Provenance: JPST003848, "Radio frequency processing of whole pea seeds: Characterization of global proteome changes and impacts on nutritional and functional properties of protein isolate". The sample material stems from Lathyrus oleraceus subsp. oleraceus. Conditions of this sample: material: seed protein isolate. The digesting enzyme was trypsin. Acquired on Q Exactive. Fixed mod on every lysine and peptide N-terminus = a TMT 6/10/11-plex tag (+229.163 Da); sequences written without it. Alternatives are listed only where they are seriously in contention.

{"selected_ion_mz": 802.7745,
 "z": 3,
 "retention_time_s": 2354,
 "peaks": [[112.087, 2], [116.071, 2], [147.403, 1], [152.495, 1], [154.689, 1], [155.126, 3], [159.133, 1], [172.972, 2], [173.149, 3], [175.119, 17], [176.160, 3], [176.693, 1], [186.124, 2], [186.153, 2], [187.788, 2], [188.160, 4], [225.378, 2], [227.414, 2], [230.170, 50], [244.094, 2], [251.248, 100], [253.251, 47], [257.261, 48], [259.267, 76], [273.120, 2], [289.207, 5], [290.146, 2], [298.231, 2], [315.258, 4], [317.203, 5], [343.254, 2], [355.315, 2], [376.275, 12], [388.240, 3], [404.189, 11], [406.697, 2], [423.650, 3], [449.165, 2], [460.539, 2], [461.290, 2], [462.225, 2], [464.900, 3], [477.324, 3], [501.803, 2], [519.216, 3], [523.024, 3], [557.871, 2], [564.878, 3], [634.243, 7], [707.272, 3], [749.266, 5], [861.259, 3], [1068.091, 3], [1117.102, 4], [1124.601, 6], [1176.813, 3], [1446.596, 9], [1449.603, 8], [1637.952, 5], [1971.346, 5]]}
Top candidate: IKETVVGKDDDDNDR
Match confidence: highly likely
Modified residues: only the fixed ones; Theoretical neutral mass: 2405.3007 Da; Matched intensity: 21%; Neutral mass: 2405.302 Da; Residues the ladder does not order: K2-V6, G7-D9
Annotated peaks: 112.087 immonium R-NH3, 175.119 y1+, 230.170 tag ion, 273.120 y2-NH3+, 290.146 y2+, 315.258 a1+, 343.254 b1+, 404.189 y3+, 423.650 y7-H2O++, 519.216 y4+, 564.878 b6++, 634.243 y5+, 749.266 y6+